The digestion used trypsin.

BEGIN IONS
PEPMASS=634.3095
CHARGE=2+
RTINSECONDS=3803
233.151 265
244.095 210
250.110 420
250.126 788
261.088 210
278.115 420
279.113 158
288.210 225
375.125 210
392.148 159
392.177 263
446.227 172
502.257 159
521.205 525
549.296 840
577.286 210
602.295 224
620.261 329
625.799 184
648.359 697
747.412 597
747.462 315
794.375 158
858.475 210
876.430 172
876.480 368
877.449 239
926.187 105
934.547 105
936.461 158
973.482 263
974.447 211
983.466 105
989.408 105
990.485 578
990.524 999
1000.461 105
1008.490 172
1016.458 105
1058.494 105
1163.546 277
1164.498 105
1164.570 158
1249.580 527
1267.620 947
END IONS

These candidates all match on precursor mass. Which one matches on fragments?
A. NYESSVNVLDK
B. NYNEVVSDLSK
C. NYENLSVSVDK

Option B: NYNEVVSDLSK.

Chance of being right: 99%
Peak identities: {"549.296": "y5", "648.359": "y6", "747.412": "y7", "876.480": "y8", "990.524": "y9", "577.286": "y10++", "278.115": "b2", "521.205": "b4", "620.261": "b5", "858.475": "y8-H2O", "973.482": "y9-NH3", "261.088": "b2-NH3", "375.125": "b3-NH3", "1016.458": "b9-H2O", "625.799": "precursor-NH3++", "1267.620": "precursor", "244.095": "internal NE"}